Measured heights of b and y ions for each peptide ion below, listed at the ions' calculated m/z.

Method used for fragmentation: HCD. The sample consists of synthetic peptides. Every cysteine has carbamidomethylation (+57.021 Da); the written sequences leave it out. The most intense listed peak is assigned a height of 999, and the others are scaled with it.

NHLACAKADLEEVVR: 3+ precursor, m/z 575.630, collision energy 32
175.12 180 [y1],
252.11 999 [b2],
274.19 40 [y2],
365.19 350 [b3],
373.26 150 [y3],
433.72 90 [b8^2+],
436.23 130 [b4],
491.23 130 [b9^2+],
502.30 290 [y4],
529.80 130 [y9^2+],
547.77 20 [b10^2+],
565.31 90 [y10^2+],
596.26 120 [b5],
612.30 20 [b11^2+],
631.34 490 [y5],
645.33 310 [y11^2+],
667.30 250 [b6],
676.82 40 [b12^2+],
680.85 729 [y12^2+],
726.35 20 [b13^2+],
737.39 859 [y13^2+],
744.43 450 [y6],
795.39 20 [b7],
805.92 30 [y14^2+],
859.45 609 [y7],
930.49 779 [y8],
1058.58 130 [y9],
1129.62 80 [y10],
1289.65 20 [y11]

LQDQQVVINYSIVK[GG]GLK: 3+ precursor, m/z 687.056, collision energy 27
147.11 130 [y1],
242.15 400 [b2],
260.20 40 [y2],
317.22 270 [y3],
329.72 20 [y5^2+],
357.18 140 [b3],
386.26 40 [y6^2+],
429.77 50 [y7^2+],
485.24 70 [b4],
511.31 140 [y8^2+],
559.36 330 [y4],
568.33 140 [y9^2+],
613.29 340 [b5],
624.87 140 [y10^2+],
658.42 559 [y5],
712.36 639 [b6],
723.94 40 [y12^2+],
771.51 400 [y6],
787.97 50 [y13^2+],
811.43 609 [b7],
852.00 50 [y14^2+],
858.54 999 [y7],
900.49 30 [b15^2+],
909.51 200 [y15^2+],
924.51 180 [b8],
973.54 40 [y16^2+],
1021.60 470 [y8],
1038.56 160 [b9],
1135.65 609 [y9],
1201.62 30 [b10],
1248.73 330 [y10],
1288.65 20 [b11],
1347.80 160 [y11],
1446.87 40 [y12]

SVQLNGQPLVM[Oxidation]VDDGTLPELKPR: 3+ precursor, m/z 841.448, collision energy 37
175.12 130 [y1],
187.11 360 [b2],
272.17 370 [y2],
315.17 609 [b3],
370.23 140 [y6^2+],
400.27 180 [y3],
428.25 80 [b4],
513.35 210 [y4],
563.32 30 [y10^2+],
599.31 50 [b6],
642.39 70 [y5],
670.36 20 [y12^2+],
727.37 30 [b7],
739.45 999 [y6],
743.88 50 [y13^2+],
793.42 40 [y14^2+],
852.53 170 [y7],
898.48 220 [y16^2+],
937.51 20 [b9],
953.58 70 [y8],
962.51 40 [y17^2+],
1010.60 440 [y9],
1125.63 320 [y10],
1240.65 420 [y11],
1339.72 240 [y12],
1486.76 130 [y13],
1585.83 60 [y14],
1795.96 30 [y16]